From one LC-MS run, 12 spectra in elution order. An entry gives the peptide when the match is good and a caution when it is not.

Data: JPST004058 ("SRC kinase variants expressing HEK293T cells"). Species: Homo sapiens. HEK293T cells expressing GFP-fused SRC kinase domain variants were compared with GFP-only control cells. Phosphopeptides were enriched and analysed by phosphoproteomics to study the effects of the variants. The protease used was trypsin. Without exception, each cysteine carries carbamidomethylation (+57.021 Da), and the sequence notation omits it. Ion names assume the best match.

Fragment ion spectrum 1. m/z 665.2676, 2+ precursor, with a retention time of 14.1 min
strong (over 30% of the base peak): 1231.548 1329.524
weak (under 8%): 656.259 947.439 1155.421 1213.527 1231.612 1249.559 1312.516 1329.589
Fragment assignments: y_7 947.44, b_9 1155.42, prec-H2O^2 656.26, prec 1329.52
Top candidate: S[Phospho]QSWEERGDR
Posterior probability: 40%
Also possible: SQS[Phospho]WEERGDR - 15%

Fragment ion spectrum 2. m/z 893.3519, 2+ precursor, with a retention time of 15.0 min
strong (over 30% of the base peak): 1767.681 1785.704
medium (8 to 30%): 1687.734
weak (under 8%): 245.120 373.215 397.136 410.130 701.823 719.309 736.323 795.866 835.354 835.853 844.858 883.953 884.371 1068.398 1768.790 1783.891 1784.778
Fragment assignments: y_3 +PEK 373.22, y_6 +EGC 719.31, y_12^2 701.82, y_13-H3PO4^2 736.32
Top candidate: ESS[Phospho]PEKEAEEGCPEK
Posterior probability: 85%
Chemical formula: C68H109N18O34PS; Monoisotopic mass: 1784.6812 Da; Bonds covered: 3 of 14; Organism: Homo sapiens

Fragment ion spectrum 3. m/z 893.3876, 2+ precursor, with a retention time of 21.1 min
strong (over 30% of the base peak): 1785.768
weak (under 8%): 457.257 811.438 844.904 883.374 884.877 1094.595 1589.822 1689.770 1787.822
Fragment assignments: y_4 457.26, y_8 811.44, y_11 +PVS 1094.60, prec-NH3^2 884.88, prec 1785.77
Top candidate: RNSS[Phospho]S[Phospho]PVSPASVPGQR
Posterior probability: 25%
Also possible: RNS[Phospho]SS[Phospho]PVSPASVPGQR - 20%; RNS[Phospho]S[Phospho]SPVSPASVPGQR - 5%

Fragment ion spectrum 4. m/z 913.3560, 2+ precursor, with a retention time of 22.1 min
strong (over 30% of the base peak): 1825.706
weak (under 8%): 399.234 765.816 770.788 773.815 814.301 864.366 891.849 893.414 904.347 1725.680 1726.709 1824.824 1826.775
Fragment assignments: y_12^2 770.79, y_13^2 +S 814.30, prec-H3PO4^2 864.37, prec-H2O^2 904.35, prec 1825.71
Top candidate: TPSLHDSDNDELS[Phospho]CR
Posterior probability: 30%
Also possible: TPSLHDS[Phospho]DNDELSCR - 25%

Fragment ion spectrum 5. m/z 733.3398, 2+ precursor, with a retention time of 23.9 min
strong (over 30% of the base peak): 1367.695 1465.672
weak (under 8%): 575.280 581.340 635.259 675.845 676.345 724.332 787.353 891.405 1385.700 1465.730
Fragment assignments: y_5 575.28, y_7 +PD 787.35, b_7 891.41, b_5-H3PO4 581.34, prec-H2O^2 724.33, prec 1465.67
Top candidate: RLEIS[Phospho]PDSSPER
Posterior probability: 60%

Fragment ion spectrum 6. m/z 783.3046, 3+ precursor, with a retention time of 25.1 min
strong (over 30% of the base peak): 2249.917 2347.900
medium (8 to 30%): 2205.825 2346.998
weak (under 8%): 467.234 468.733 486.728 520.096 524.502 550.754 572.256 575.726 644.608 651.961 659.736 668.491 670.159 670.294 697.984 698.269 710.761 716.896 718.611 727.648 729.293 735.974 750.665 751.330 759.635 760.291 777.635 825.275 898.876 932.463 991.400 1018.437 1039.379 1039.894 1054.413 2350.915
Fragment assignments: y_9 932.46, y_17^2 898.88, y_20^2 +GGS[Phospho] 1039.38, y_22 +GA 2205.83, b_10 825.28, y_22-H3PO4^2 1054.41, b_15-H3PO4^2 659.74, prec-NH3^3 777.64, prec 2347.90
Top candidate: AAGAGGS[Phospho]GSESDHT[Phospho]APSGVGSSWR
Posterior probability: 35%
Also possible: AAGAGGS[Phospho]GSES[Phospho]DHTAPSGVGSSWR - 10%

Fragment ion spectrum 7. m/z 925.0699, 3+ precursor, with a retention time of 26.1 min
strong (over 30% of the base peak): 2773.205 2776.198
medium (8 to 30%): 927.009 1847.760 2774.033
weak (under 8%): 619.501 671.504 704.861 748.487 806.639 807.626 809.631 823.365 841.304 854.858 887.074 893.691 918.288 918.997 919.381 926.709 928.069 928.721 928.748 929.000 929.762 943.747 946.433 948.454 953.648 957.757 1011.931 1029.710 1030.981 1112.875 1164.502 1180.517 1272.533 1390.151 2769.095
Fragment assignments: y_12 1180.52, y_24^2 1272.53, b_15^2 854.86, prec-NH3^3 919.38, prec 2773.21
Top candidate: QTSNRS[Phospho]EPSGEINIDSSGETVGSGER
Posterior probability: 20%
Also possible: QTS[Phospho]NRSEPSGEINIDSSGETVGSGER - 15%; QTSNRSEPS[Phospho]GEINIDSSGETVGSGER - 15%

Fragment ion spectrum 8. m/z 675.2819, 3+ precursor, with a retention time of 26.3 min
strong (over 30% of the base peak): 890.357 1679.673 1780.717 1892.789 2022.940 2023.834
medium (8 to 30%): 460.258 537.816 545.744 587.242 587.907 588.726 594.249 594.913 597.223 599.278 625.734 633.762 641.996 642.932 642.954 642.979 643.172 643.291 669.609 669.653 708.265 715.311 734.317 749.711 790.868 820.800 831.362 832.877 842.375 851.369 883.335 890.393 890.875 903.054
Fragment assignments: y_6 734.32, y_7 +P 831.36, y_10^2 +HDS[Phospho] 625.73, y_15^2 890.36, y_16 +I 1892.79, y_11-H3PO4^2 633.76, b_10-NH3^2 588.73, prec-NH3^3 669.61, prec 2023.83
Top candidate: MITNSLNHDS[Phospho]PPST[Phospho]PPR
Posterior probability: 75%
Also possible: MITNSLNHDS[Phospho]PPS[Phospho]TPPR - 15%
Organism: Homo sapiens

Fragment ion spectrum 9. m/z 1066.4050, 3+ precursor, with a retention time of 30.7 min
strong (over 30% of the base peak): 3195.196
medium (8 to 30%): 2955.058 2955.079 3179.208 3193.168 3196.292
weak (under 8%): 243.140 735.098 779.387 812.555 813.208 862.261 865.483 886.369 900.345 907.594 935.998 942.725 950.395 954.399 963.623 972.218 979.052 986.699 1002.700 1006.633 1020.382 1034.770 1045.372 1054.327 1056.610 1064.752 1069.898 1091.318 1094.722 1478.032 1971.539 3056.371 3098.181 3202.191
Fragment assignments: y_24 2955.08, y_24^2 1478.03, b_15-H3PO4^2 886.37
Top candidate: EIPEDVDMEEEKES[Phospho]EDSDEENDFTEK
Posterior probability: 30%
Also possible: EIPEDVDMEEEKESEDSDEENDFT[Phospho]EK - 15%; EIPEDVDMEEEKESEDS[Phospho]DEENDFTEK - 10%

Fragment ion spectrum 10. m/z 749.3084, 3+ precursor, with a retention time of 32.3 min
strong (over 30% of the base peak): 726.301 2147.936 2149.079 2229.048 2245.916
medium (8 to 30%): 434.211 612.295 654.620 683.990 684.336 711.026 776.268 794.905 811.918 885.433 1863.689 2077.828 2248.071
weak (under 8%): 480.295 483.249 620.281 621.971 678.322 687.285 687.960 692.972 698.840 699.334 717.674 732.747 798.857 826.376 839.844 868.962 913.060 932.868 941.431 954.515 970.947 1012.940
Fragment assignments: y_15 1863.69, y_17 +TL 2077.83, y_4-H3PO4 480.30, y_7-H3PO4^2 434.21, prec 2245.92
Top candidate: APTLAELDSSES[Phospho]EEET[Phospho]LHK
Posterior probability: 10%
Also possible: APTLAELDSS[Phospho]ESEEET[Phospho]LHK - 10%; APTLAELDS[Phospho]SESEEET[Phospho]LHK - 5%; APTLAELDSS[Phospho]ES[Phospho]EEETLHK - 5%

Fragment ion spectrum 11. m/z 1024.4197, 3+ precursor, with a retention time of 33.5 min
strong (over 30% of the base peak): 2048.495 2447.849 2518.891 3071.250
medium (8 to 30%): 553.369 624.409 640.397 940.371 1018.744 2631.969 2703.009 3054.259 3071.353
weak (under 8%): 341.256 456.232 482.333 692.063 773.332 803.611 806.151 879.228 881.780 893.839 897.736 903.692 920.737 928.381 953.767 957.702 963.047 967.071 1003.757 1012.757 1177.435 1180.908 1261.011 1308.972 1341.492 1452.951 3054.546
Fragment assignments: y_19^2 1180.91, y_20 +S 2447.85, y_21 +A 2518.89, y_22 +L 2631.97, y_23 +A 2703.01, y_25^3 +AL 963.05, b_6 553.37, b_7 +A 624.41, prec-NH3^3 1018.74, prec 3071.25
Top candidate: LAALALASSENSSST[Phospho]PEECEEM[Oxidation]S[Phospho]EKPK
Posterior probability: 15%
Also possible: LAALALASSENSSS[Phospho]TPEECEEM[Oxidation]S[Phospho]EKPK - 5%; LAALALASSENSS[Phospho]STPEECEEM[Oxidation]S[Phospho]EKPK - 5%; LAALALASSENS[Phospho]SSTPEECEEM[Oxidation]S[Phospho]EKPK - 5%

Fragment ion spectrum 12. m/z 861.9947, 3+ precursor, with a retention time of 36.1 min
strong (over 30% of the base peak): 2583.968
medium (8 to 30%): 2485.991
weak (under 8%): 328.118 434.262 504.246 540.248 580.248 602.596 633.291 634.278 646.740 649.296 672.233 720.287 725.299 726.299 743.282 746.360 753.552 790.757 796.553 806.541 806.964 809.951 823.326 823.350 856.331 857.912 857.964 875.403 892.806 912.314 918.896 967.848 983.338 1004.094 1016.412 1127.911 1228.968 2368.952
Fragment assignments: y_4 504.25, y_5 +E 633.29, y_6 +L 746.36, y_7 +E 875.40, y_18^2 1127.91, y_9-NH3^2 580.25, b_16-NH3^2 967.85, prec-NH3^3 856.33, prec 2583.97
Top candidate: ESLGS[Phospho]EEES[Phospho]GKDWDELEEEAR
Posterior probability: 75%
Also possible: ES[Phospho]LGS[Phospho]EEESGKDWDELEEEAR - 10%; ES[Phospho]LGSEEES[Phospho]GKDWDELEEEAR - 5%
Organism: Homo sapiens